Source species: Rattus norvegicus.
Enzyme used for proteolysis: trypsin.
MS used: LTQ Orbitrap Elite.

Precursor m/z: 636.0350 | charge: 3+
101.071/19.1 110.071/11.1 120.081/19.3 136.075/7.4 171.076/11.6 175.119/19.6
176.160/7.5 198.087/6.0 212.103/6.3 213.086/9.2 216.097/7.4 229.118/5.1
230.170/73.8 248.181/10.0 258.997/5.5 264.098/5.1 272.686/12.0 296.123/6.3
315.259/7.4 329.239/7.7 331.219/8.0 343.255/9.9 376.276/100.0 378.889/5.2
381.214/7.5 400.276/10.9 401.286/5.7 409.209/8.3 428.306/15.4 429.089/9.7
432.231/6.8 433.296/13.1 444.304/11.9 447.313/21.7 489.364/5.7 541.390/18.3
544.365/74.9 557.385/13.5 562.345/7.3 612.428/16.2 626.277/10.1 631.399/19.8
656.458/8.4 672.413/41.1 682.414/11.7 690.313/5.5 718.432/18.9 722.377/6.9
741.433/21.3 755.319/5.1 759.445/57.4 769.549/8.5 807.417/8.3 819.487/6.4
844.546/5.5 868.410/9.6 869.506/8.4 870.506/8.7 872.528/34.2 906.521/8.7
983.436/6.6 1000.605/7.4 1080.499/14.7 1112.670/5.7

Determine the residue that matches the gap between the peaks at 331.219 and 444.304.
The gap is 113.085, which matches leucine or isoleucine (L/I), residue mass 113.084.

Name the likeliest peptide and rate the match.
[+229.1629]-TLLDSLQSTSSPAK[+229.1629] - 0.99

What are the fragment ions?
imm Q: 101.071
int. QS-H2O: 198.087
int. QS: 216.097
int. LD: 229.118
intact tag: 230.170
y3++: 272.686
b1: 331.219
y1: 376.276
b2: 444.304
y2: 447.313
y3: 544.365
b3: 557.385
y4: 631.399
b4: 672.413
y5: 718.432
b5-H2O: 741.433
b5: 759.445
y6: 819.487
b6: 872.528

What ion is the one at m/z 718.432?
m/z 718.432 represents y5, namely the last 5 residues (SSPAK), charge 1+.

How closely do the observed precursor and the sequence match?
m/z calculated: 636.0348. Resulting error: +0.4 ppm.

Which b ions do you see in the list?
b1, b2, b3, b4, b5 and b6.

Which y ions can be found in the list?
y1, y2, y3, y4, y5 and y6.